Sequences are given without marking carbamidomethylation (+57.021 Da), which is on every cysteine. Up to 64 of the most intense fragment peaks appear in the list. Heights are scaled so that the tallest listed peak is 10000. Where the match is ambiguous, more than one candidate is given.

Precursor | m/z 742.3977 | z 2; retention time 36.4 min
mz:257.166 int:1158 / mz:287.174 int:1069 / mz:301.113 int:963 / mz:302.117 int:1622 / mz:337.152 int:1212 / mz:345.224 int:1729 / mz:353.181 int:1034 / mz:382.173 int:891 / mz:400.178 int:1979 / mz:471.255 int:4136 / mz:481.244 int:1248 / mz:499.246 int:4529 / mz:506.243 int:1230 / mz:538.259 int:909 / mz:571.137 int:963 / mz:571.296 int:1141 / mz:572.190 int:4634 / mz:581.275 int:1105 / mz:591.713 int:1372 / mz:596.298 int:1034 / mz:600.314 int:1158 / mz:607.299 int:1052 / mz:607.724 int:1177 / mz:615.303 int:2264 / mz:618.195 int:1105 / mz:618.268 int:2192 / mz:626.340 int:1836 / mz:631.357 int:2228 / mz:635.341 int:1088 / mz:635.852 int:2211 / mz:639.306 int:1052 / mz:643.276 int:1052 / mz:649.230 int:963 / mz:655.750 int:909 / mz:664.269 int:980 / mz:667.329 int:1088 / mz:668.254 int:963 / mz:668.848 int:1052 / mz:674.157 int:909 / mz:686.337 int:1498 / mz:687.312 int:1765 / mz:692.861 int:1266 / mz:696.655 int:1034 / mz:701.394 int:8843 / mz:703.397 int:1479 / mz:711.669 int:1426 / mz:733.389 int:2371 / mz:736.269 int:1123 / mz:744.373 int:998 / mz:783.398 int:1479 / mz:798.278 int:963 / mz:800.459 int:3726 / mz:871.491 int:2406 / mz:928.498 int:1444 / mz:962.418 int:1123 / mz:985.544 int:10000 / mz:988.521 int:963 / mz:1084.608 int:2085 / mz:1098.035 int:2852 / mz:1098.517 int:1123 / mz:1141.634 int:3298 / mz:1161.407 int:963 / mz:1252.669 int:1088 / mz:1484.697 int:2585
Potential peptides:
  VDQGVGGAVADAVGLR (0.99)
Mods: none | Molecular formula: C62H106N20O22 | Intensity explained: 48% | Bond coverage: 9 of 15 | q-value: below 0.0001 | Taxon: Caulobacter vibrioides | Precursor neutral mass: 1482.781 Da | Stretches of unproven order: A10-V13, G14-R16
Ions assigned: 301.113 [internal DQG]; 345.224 [y3]; 382.173 [b4-H2O]; 400.178 [b4]; 471.255 [a5]; 481.244 [b5-H2O]; 499.246 [b5]; 538.259 [b6-H2O]; 626.340 [y14-H2O++]; 635.341 [y14++]; 692.861 [y15++]; 701.394 [y7]; 733.389 [parent-H2O++]; 783.398 [b9]; 800.459 [y8]; 871.491 [y9]; 985.544 [y11]; 1084.608 [y12]; 1141.634 [y13]; 1252.669 [y14-NH3]

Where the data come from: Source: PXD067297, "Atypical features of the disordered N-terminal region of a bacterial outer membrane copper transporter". The sample was sourced from Caulobacter vibrioides NA1000. Experimental condition: strain: NA1000; medium: PYE. The protease used was trypsin. Note that the instrument was timsTOF Pro.